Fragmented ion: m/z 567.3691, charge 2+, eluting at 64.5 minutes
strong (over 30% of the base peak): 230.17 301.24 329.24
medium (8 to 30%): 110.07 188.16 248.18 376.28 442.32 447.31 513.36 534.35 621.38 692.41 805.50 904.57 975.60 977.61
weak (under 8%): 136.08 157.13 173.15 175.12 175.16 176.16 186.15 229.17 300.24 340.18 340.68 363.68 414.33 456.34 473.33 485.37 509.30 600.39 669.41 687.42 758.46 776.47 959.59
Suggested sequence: (tmt)-VLASSAK(tmt)
Estimated probability: 0.99
Molecular formula: C45[13C]8H94N10[15N]2O14; Calculated mass: 1132.7222 Da; Error: +1.3 ppm; Matched intensity: 72%; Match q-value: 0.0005; From protein: Albumin (ALB, P49064); Taxon: Felis catus; Order taken from the database: none
Matched peaks: whole tag 230.17, a1 301.24, b1 329.24, y1 376.28, a2 414.33, b2 442.32, y2 447.31, a3 485.37, b3 513.36, y3 534.35, b4 600.39, y4 621.38, b5-H2O 669.41, b5 687.42, y5 692.41, b6 758.46, y6 805.50

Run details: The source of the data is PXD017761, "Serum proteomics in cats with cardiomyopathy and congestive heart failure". Organism(s): Felis catus. Serum proteins reduced (DTT), alkylated (IAA), acetone-precipitated, trypsin-digested, TMT sixplex labelled with pooled internal standard (126); nanoLC C18 120 min gradient on Q Exactive Plus, positive DDA Top8, HCD. Enzymatic digestion was performed using trypsin.